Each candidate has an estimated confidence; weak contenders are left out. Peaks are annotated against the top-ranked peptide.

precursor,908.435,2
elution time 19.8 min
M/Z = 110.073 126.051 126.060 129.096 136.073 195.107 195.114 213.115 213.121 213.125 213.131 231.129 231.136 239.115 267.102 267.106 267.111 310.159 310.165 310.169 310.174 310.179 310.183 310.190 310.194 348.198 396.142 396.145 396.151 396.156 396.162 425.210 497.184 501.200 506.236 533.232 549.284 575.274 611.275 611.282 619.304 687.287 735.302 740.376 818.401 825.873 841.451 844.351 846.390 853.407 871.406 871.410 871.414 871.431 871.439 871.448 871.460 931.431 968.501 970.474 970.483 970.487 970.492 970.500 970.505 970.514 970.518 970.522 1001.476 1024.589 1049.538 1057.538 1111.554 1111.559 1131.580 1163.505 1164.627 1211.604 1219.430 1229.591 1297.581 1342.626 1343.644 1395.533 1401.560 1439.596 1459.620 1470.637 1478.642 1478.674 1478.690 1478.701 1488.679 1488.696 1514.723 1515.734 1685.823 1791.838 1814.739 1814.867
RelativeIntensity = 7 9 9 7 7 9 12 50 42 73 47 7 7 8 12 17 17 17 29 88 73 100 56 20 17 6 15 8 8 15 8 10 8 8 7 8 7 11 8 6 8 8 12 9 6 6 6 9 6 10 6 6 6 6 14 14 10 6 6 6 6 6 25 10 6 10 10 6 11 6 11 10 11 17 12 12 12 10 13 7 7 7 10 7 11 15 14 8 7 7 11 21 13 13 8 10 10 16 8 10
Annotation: {"110.07": "immonium H", "136.07": "immonium Y", "195.11": "y2-H2O", "213.13": "y2", "239.12": "a2", "267.11": "b2", "310.17": "y3", "348.20": "internal SFL", "396.15": "b3", "506.24": "b4-H2O", "549.28": "b10-NH3^2", "611.28": "b5", "846.39": "y8", "853.41": "b7-H2O", "871.43": "b7", "970.50": "b8", "1057.54": "b9", "1211.60": "b11-H2O", "1229.59": "b11", "1343.64": "b12", "1488.68": "b13-H2O"}
Match: [Acetyl]-SHEKSFLVSGDNYPPP - very strong
Formula: C82H118N20O27
Calculated mass: 1814.8475 Da
Share of listed intensity explained: 21%
Bond coverage: 10 of 15
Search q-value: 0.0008
From protein: Protein lifeguard 1 (GRINA, Q7Z429)
Neutral mass: 1814.855 Da

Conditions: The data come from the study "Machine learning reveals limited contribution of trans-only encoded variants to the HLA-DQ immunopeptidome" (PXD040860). Species sampled: Homo sapiens. HLA-DQ-bound peptides were purified with an HLA-DQ-specific antibody from 16 HLA-homozygous B lymphoblastoid cell lines covering 14 frequent HLA-DQ molecules. The data were used to train and evaluate a peptide presentation predictor and to test whether trans-only HLA-DQ alpha/beta variants contribute to the HLA-DQ immunopeptidome. Each cell line's eluate was fractionated by reversed-phase HPLC, and each fraction was run separately. The sample: run type: fraction series; strain: IHW09031; material: HLA-homozygous B lymphoblastoid cells; medium: RPMI with 15% fetal bovine serum and sodium pyruvate; extract: HLA-DQ-bound peptides (SPVL3 antibody affinity eluate); fraction: RP-HPLC fraction 21. Digestion protocol: none (no protease). For these measurements the instrument was TripleTOF 5600.